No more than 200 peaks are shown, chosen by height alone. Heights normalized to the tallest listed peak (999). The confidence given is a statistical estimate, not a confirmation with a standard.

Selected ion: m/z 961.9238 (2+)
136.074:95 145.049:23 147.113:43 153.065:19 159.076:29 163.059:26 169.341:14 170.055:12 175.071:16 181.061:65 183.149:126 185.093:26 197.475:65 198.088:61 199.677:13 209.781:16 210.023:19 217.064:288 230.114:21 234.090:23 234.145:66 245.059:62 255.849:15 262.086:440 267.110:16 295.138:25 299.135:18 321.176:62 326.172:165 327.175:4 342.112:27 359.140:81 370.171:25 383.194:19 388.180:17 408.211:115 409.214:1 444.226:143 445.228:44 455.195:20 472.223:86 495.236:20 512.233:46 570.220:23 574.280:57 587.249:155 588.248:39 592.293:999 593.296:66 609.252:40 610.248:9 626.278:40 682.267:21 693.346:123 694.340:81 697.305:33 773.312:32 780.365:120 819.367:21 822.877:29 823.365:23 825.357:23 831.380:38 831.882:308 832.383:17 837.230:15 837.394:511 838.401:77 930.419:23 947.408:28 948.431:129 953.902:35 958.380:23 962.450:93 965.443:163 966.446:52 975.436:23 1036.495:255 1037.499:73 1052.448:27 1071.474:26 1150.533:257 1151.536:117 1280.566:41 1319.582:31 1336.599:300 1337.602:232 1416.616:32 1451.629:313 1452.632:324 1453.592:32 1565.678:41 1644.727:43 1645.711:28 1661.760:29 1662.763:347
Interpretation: M[+15.9949]NPIDGENAQGSTPSSSSK
Match confidence: 0.99
Elemental formula: C75H123N23O34S; Theoretical neutral mass: 1921.8323 Da; Explained intensity: 73%; Bonds covered: 16 of 18; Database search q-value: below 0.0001; Protein: Ubiquitin carboxyl-terminal hydrolase (SMACR_06800, A0A8S8ZPZ3); Protein positions: 381-399; Stretches of unproven order: M1-N2, G6-E7
Peak assignments: y(6) 592.293 | y(9) 837.394 | b(2) 262.086 | y(15) iso1 1452.632 | y(15) 1451.629 | y(14) 1336.599 | y(12) 1150.533 | y(11) 1036.495 | y(14) iso1 1337.602 | internal PID 326.172 | y(10) 965.443 | b(5) 587.249 | a(4) 444.226 | y(10)-NH3 948.431 | y(7) 693.346 | y(8) 780.365 | y(12) iso1 1151.536 | y(4) 408.211 | b(4) 472.223 | b(3) 359.140 | y(9) iso1 838.401 | y(11) iso1 1037.499 | y(2) 234.145 | y(6) iso1 593.296 | b(2)-NH3 245.059 | y(3) 321.176 | b(2)-CH4SO 198.088 | y(6)-H2O 574.280 | y(10) iso1 966.446 | internal PIDGE 512.233 | a(4) iso1 445.228 | y(1) 147.113 | y(17)-NH3 1644.727 | internal PIDGEN 626.278 | b(5) iso1 588.248 | y(17)++ 831.380 | b(7) 773.312 | y(14)-NH3 1319.582 | y(17) 1661.760 | y(17)-NH3++ 822.877 | b(3)-NH3 342.112 | internal PS 185.093 | b(3)-CH4SO 295.138 | a(2) 234.090 | b(9) 958.380 | b(5)-NH3 570.220 | y(5) 495.236 | b(4)-NH3 455.195 | internal PIDG 383.194 | internal SS 175.071 | internal PID iso1 327.175 | y(4) iso1 409.214

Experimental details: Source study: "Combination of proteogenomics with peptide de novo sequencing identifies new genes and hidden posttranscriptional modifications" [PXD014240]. Sample species: Sordaria macrospora. The sample: strain: R19027 (wild type); genotype: wild type; genome: PRJNA391581; material: mycelium; time: 7 days; medium: BMM liquid medium; method: trypsin digestion, pH 8. Protein digestion was performed with trypsin.